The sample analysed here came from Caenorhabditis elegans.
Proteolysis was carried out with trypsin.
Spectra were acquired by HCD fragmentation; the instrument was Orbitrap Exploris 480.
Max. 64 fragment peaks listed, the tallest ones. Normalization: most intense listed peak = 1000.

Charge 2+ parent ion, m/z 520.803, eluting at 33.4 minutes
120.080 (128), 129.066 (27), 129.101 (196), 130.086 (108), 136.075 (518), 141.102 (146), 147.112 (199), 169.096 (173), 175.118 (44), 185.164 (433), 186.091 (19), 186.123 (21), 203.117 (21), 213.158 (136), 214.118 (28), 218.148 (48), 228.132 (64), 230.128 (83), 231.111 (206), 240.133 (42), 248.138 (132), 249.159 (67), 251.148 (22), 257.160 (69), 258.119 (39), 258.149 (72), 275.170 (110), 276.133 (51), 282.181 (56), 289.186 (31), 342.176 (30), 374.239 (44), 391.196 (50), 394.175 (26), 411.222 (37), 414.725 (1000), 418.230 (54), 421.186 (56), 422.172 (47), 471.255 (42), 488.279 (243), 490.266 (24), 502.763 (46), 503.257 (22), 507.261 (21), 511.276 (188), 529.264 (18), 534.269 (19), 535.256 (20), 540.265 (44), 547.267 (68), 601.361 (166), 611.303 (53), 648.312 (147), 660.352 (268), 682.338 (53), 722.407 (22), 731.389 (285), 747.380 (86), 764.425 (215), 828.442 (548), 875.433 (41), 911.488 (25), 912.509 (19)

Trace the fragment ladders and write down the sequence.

The precursor m/z of 520.803 at charge 2+ translates to a neutral mass of 1039.591 Da.

y ladder from the C-terminus, baseline water + proton = 19.018:
y1 147.112: +128.094 = K
y2 218.148: +71.036 = A
y3 289.186: +71.038 = A
y4 418.230: +129.044 = E
y5 547.267: +129.037 = E
y6 660.352: +113.085 = L/I
y7 731.389: +71.037 = A
y8 828.442: +97.053 = P
How far from the last y ion to MH+? 212.16 = a gap (could be L/I + V, in either order)

So far the sequence reads {212.16}PALEEAAK, with masses in place of the unread parts. Leu and Ile weigh the same, so both are written L.

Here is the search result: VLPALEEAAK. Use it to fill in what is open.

212.16 = VL (calculated 212.152)
The whole peptide comes to 1039.591 Da, against 1039.591 measured.

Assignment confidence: confident, 99%
Fragment matches: 129.101 [y(1)-H2O]; 130.086 [y(1)-NH3]; 141.102 [int. PA-CO]; 147.112 [y(1)]; 169.096 [int. PA]; 185.164 [a(2)]; 213.158 [b(2)]; 218.148 [y(2)]; 282.181 [int. LPA]; 289.186 [y(3)]; 411.222 [int. PALE]; 414.725 [y(8)++]; 418.230 [y(4)]; 540.265 [int. PALEE]; 547.267 [y(5)]; 611.303 [int. PALEEA]; 660.352 [y(6)]; 731.389 [y(7)]; 828.442 [y(8)]